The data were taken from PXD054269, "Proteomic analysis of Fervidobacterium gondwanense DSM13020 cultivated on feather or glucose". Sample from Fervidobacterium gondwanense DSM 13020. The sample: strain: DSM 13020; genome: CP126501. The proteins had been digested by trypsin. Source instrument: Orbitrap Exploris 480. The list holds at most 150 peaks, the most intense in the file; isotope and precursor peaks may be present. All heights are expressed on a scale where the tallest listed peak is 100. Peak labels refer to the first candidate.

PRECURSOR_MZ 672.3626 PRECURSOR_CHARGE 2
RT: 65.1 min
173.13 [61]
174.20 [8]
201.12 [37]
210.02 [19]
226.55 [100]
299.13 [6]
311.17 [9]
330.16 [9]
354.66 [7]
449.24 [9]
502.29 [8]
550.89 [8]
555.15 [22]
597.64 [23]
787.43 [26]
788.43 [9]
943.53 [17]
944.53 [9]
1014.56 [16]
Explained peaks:
502.29 → y5
787.43 → y8 +DAV
943.53 → y10 +GV
1014.56 → y11 +A
201.12 → b2 +SL
330.16 → b3 +E
173.13 → a2
788.43 → y8 13C
944.53 → y10 13C
ID: SLEAGVDAVANAVK, probable, 90%
PTMs: none
Elemental formula: C57H98N16O21
Theoretical neutral mass: 1342.7092 Da
Error: +1.0 ppm
Share of listed intensity explained: 48%
Cleavages seen: 5 of 13
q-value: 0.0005
Precursor neutral mass: 1342.711 Da
Order taken from the database: S1-L2, G5-V6, D7-V9, A10-K14